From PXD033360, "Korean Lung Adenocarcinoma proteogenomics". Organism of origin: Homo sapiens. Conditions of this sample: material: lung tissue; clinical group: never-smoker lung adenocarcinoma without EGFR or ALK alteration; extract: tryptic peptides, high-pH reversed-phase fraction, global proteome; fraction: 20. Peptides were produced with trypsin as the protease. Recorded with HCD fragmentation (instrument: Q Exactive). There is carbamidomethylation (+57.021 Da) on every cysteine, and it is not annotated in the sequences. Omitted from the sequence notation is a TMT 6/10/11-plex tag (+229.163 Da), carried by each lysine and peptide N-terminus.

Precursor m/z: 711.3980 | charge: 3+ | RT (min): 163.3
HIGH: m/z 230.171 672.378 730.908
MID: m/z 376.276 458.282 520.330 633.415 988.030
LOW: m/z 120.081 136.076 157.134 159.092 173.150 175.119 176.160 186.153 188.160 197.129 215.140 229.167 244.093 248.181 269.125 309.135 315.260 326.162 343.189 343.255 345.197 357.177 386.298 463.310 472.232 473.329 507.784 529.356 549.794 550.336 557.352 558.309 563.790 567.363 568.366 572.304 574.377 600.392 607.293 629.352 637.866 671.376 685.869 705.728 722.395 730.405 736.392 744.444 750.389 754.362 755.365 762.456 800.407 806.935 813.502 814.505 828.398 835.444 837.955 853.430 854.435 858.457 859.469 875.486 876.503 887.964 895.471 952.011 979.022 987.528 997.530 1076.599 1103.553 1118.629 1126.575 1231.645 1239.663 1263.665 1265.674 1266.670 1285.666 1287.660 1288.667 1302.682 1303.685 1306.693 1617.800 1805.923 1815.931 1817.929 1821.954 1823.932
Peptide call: LDVDWRELNELGSK
Reliability: very high
PTMs: only the fixed ones
Precursor error: +2.0 ppm
Intensity explained: 63%
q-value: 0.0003
Protein match: Complement C2 (C2, P06681)
Organism: Homo sapiens
Order taken from the database: none
Explained peaks:
| m/z | ion |
|---|---|
| 730.91 | y10++ |
| 672.38 | b4 |
| 230.17 | whole tag |
| 458.28 | b2 |
| 520.33 | y3 |
| 633.42 | y4 |
| 376.28 | y1 |
| 343.26 | b1 |
| 159.09 | W immonium |
| 315.26 | a1 |
| 837.96 | y12++ |
| 557.35 | b3 |
| 876.50 | y6 |
| 1126.58 | b7-NH3 |
| 463.31 | y2 |
| 1118.63 | y8 |
| 762.46 | y5 |
| 750.39 | b10++ |
| 507.78 | b6++ |
| 997.53 | b6-NH3 |
| 744.44 | y5-H2O |
| 859.47 | y6-NH3 |
| 858.46 | b5 |
| 722.40 | y10-NH3++ |
| 895.47 | y13++ |
| 244.09 | int(NE) |
| 529.36 | a3 |
| 705.73 | parent-NH3+++ |
| 572.30 | b7++ |
| 685.87 | b9++ |
| 637.87 | y9++ |
| 343.19 | int(WR) |
| 835.44 | b12++ |
| 357.18 | int(ELN) |
| 1239.66 | b8-NH3 |
| 629.35 | y9-NH3++ |
| 472.23 | int(WRE) |
| 806.94 | b11++ |
| 563.79 | b7-NH3++ |
Apparently also in the isolation window: DFDFVPPVVR, charge 2, m/z 710.40; its peaks: y1 175.12, y5 567.36, b3 607.29, b4 754.36, y7 813.50, b5 853.43